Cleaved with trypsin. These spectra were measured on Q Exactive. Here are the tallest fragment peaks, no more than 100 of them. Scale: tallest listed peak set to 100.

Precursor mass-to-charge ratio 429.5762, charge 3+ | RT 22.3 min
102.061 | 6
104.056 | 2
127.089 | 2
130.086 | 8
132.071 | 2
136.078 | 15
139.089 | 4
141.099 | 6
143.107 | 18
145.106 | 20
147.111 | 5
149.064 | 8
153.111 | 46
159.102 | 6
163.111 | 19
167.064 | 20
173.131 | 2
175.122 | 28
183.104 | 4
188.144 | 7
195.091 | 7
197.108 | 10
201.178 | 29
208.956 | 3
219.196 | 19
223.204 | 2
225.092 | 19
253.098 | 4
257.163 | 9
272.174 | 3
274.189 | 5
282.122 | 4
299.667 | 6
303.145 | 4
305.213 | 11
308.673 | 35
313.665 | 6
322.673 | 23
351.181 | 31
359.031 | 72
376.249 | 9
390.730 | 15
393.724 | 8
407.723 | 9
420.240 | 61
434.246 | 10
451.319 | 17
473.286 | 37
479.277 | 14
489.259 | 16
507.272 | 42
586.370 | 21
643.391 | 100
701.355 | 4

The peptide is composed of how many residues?
It has 9 residues.

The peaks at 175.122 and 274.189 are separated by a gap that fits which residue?
The step is 99.067; valine (V) has residue mass 99.068 and matches it.

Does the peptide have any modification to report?
Yes, it has an iTRAQ 8-plex tag on the N-terminus.

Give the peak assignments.
175.12  y1 +R
274.19  y2 +V
473.29  y4 +AQ
586.37  y5 +I
643.39  y6 +G
390.73  y7 2+ +H
434.25  y8 2+ +S
420.24  b1 +[iTRAQ8plex]-D
507.27  b2 +S
322.67  b3 2+ +H
701.36  b4 +G
351.18  b4 2+
407.72  b5 2+ +I
257.16  y2-NH3
489.26  b2-H2O
313.67  b3-H2O 2+
479.28  a2
195.09  HG internal
282.12  SHG internal
305.21  intact tag

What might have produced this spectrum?
[iTRAQ8plex]-DSHGIAQVR
Reliability: secure
Other candidates: none

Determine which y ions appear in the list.
y1, y2, y4, y5, y6, y7 and y8.

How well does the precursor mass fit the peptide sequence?
Against the calculated m/z of 429.5755, the error is +1.7 ppm.

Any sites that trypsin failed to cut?
No missed sites.

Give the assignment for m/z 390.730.
mz=390.730; ion=y7 2+; description=the last 7 residues (HGIAQVR), charge 2+